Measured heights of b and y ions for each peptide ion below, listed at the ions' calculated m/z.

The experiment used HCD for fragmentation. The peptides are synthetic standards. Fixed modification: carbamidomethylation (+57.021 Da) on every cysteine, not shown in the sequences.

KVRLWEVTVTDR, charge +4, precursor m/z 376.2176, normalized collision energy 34
m=175.1190 h=639 y1 | m=196.1004 h=50 y3^2 | m=290.1459 h=230 y2 |
m=342.2212 h=40 b5^2 | m=391.1936 h=999 y3 | m=406.7425 h=250 b6^2 |
m=456.2767 h=160 b7^2 | m=490.2620 h=240 y4 | m=506.8005 h=50 b8^2 |
m=591.3097 h=30 y5 | m=683.4351 h=40 b5 | m=812.4777 h=150 b6 |
m=911.5461 h=30 b7

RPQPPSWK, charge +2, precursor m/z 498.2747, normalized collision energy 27
m=147.1128 h=699 y1 | m=240.1399 h=100 b4^2 | m=254.1611 h=180 b2 |
m=288.6663 h=20 b5^2 | m=333.1921 h=320 y2 | m=382.2197 h=430 b3 |
m=420.2242 h=80 y3 | m=425.2219 h=40 b7^2 | m=479.2725 h=50 b4 |
m=517.2769 h=60 y4 | m=576.3253 h=40 b5 | m=614.3297 h=370 y5 |
m=663.3573 h=839 b6 | m=742.3882 h=30 y6 | m=839.4410 h=120 y7 |
m=849.4366 h=999 b7

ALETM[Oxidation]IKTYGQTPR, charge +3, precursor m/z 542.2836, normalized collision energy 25
m=185.1284 h=180 b2 | m=314.1711 h=20 b3 | m=373.2194 h=20 y3 |
m=475.7563 h=40 y8^2 | m=501.2780 h=10 y4 | m=532.2984 h=40 y9^2 |
m=558.2994 h=80 y5 | m=605.8161 h=60 y10^2 | m=656.3399 h=320 y11^2 |
m=675.3382 h=10 b6 | m=720.8612 h=999 y12^2 | m=721.3628 h=699 y6 |
m=777.4033 h=80 y13^2 | m=822.4105 h=60 y7 | m=950.5054 h=30 y8

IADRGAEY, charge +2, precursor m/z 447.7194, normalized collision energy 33
m=182.0812 h=410 y1 | m=185.1284 h=80 b2 | m=456.2565 h=40 b4 |
m=513.2780 h=40 b5 | m=584.3151 h=180 b6 | m=595.2834 h=120 y5 |
m=710.3104 h=420 y6 | m=713.3577 h=370 b7 | m=781.3475 h=999 y7

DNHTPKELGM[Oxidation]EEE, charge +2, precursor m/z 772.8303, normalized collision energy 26
m=148.0604 h=140 y1 | m=230.0771 h=30 b2 | m=277.1030 h=60 y2 |
m=367.1360 h=589 b3 | m=406.1456 h=110 y3 | m=468.1837 h=999 b4 |
m=496.7434 h=20 b9^2 | m=553.1810 h=60 y4 | m=565.2365 h=10 b5 |
m=570.2611 h=100 b10^2 | m=610.2025 h=100 y5 | m=634.7824 h=430 b11^2 |
m=658.2953 h=509 y11^2 | m=693.3315 h=30 b6 | m=699.3037 h=979 b12^2 |
m=715.3168 h=240 y12^2 | m=723.2866 h=200 y6 | m=822.3741 h=90 b7 |
m=852.3292 h=50 y7 | m=935.4581 h=260 b8 | m=980.4241 h=50 y8 |
m=992.4796 h=70 b9 | m=1077.4769 h=859 y9 | m=1139.5150 h=100 b10 |
m=1178.5245 h=260 y10 | m=1268.5576 h=70 b11

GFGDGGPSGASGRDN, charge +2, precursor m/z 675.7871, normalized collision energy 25
m=205.0972 h=140 b2 | m=248.0877 h=20 y2 | m=262.1186 h=80 b3 |
m=377.1456 h=140 b4 | m=404.1888 h=20 y3 | m=430.6965 h=200 y9^2 |
m=434.1670 h=60 b5 | m=459.2072 h=70 y10^2 | m=461.2103 h=140 y4 |
m=487.7180 h=70 y11^2 | m=491.1885 h=120 b6 | m=545.2314 h=70 y12^2 |
m=548.2423 h=250 y5 | m=552.2469 h=20 b13^2 | m=573.7421 h=400 y13^2 |
m=609.7603 h=70 b14^2 | m=619.2794 h=110 y6 | m=647.2764 h=70 y14^2 |
m=675.2733 h=50 b8 | m=676.3009 h=999 y7 | m=732.2947 h=20 b9 |
m=763.3329 h=50 y8 | m=803.3318 h=40 b10 | m=860.3857 h=310 y9 |
m=890.3639 h=20 b11 | m=917.4072 h=110 y10 | m=974.4286 h=140 y11 |
m=1089.4556 h=30 y12 | m=1146.4771 h=70 y13

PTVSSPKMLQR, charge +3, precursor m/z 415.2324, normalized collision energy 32
m=175.1190 h=450 y1 | m=199.1077 h=230 b2 | m=298.1761 h=30 b3 |
m=303.1775 h=170 y2 | m=338.2021 h=90 y5^2 | m=385.2082 h=50 b4 |
m=386.7285 h=699 y6^2 | m=416.2616 h=460 y3 | m=430.2446 h=290 y7^2 |
m=472.2402 h=50 b5 | m=473.7606 h=350 y8^2 | m=523.2948 h=300 y9^2 |
m=547.3021 h=999 y4 | m=569.2930 h=20 b6 | m=573.8186 h=509 y10^2 |
m=675.3970 h=260 y5 | m=772.4498 h=609 y6 | m=859.4818 h=170 y7 |
m=946.5139 h=639 y8

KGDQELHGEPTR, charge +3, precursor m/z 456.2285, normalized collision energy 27
m=175.1190 h=50 y1 | m=186.1237 h=10 b2 | m=301.1506 h=40 b3 |
m=348.6748 h=290 y6^2 | m=373.2194 h=240 y3 | m=404.7010 h=150 b7^2 |
m=405.2169 h=220 y7^2 | m=433.2118 h=60 b8^2 | m=469.7382 h=20 y8^2 |
m=497.7331 h=120 b9^2 | m=502.2620 h=60 y4 | m=533.7675 h=90 y9^2 |
m=558.2518 h=130 b5 | m=559.2834 h=629 y5 | m=591.2809 h=110 y10^2 |
m=596.7833 h=20 b11^2 | m=619.7916 h=999 y11^2 | m=671.3359 h=180 b6 |
m=696.3423 h=200 y6 | m=809.4265 h=40 y7 | m=938.4690 h=10 y8 |
m=994.4589 h=10 b9

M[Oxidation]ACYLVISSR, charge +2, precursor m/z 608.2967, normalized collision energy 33
m=175.1190 h=110 y1 | m=219.0798 h=330 b2 | m=262.1510 h=70 y2 |
m=349.1830 h=420 y3 | m=379.1104 h=480 b3 | m=462.2671 h=629 y4 |
m=499.2604 h=60 y8^2 | m=542.1738 h=60 b4 | m=561.3355 h=869 y5 |
m=655.2578 h=50 b5 | m=674.4196 h=829 y6 | m=754.3262 h=20 b6 |
m=837.4828 h=919 y7 | m=997.5135 h=999 y8 | m=1068.5507 h=290 y9

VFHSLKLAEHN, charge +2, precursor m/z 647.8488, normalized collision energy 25
m=133.0608 h=59 y1 | m=270.1197 h=176 y2 | m=384.2030 h=235 b3 |
m=471.2350 h=59 b4 | m=524.7803 h=999 y9^2 | m=581.8220 h=588 b10^2 |
m=584.3191 h=118 b5 | m=598.3146 h=235 y10^2 | m=711.3784 h=118 y6 |
m=824.4625 h=59 y7 | m=911.4945 h=294 y8 | m=1025.5779 h=118 b9 |
m=1048.5535 h=118 y9

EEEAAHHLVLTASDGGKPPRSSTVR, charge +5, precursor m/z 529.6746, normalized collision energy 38
m=175.1190 h=230 y1 | m=259.0925 h=50 b2 | m=274.1874 h=20 y2 |
m=300.5068 h=30 y8^3 | m=353.2037 h=20 y6^2 | m=375.2350 h=20 y3 |
m=381.2194 h=120 y11^3 | m=401.7301 h=110 y7^2 | m=419.5617 h=40 y12^3 |
m=448.5724 h=100 y13^3 | m=450.2565 h=999 y8^2 | m=462.2671 h=20 y4 |
m=472.2514 h=50 y14^3 | m=505.9340 h=30 y15^3 | m=508.7434 h=30 b9^2 |
m=514.3040 h=60 y9^2 | m=542.8147 h=120 y10^2 | m=549.2991 h=80 y5 |
m=565.2855 h=10 b10^2 | m=571.3254 h=909 y11^2 | m=628.8389 h=330 y12^2 |
m=667.2682 h=20 b6 | m=672.3549 h=579 y13^2 | m=699.3555 h=70 b20^3 |
m=707.8735 h=400 y14^2 | m=728.3661 h=20 b21^3 | m=758.3973 h=350 y15^2 |
m=802.4530 h=10 y7 | m=804.3271 h=30 b7 | m=814.9394 h=110 y16^2 |
m=864.4736 h=40 y17^2 | m=921.0156 h=10 y18^2

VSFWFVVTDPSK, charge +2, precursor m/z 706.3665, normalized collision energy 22
m=147.1128 h=30 y1 | m=187.1077 h=200 b2 | m=234.1448 h=20 y2 |
m=331.1976 h=390 y3 | m=334.1761 h=130 b3 | m=446.2245 h=340 y4 |
m=520.2554 h=290 b4 | m=539.7820 h=90 y9^2 | m=547.2722 h=390 y5 |
m=613.3162 h=390 y10^2 | m=646.3406 h=639 y6 | m=656.8323 h=30 y11^2 |
m=667.3239 h=280 b5 | m=745.4091 h=739 y7 | m=766.3923 h=200 b6 |
m=865.4607 h=90 b7 | m=892.4775 h=999 y8 | m=966.5084 h=40 b8 |
m=1078.5568 h=470 y9 | m=1081.5353 h=60 b9 | m=1225.6252 h=200 y10 |
m=1312.6572 h=120 y11

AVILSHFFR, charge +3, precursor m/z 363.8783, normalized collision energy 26
m=171.1128 h=210 b2 | m=175.1190 h=80 y1 | m=284.1969 h=10 b3 |
m=303.6610 h=480 y4^2 | m=322.1874 h=80 y2 | m=347.1770 h=529 y5^2 |
m=403.7190 h=450 y6^2 | m=460.2610 h=260 y7^2 | m=469.2558 h=380 y3 |
m=509.7953 h=20 y8^2 | m=606.3147 h=220 y4 | m=693.3467 h=999 y5 |
m=806.4308 h=340 y6

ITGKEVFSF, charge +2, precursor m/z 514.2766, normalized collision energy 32
m=166.0863 h=999 y1 | m=215.1390 h=210 b2 | m=253.1183 h=569 y2 |
m=529.2980 h=70 b5 | m=628.3665 h=120 b6 | m=775.4349 h=150 b7 |
m=813.4141 h=310 y7 | m=862.4669 h=90 b8 | m=914.4618 h=390 y8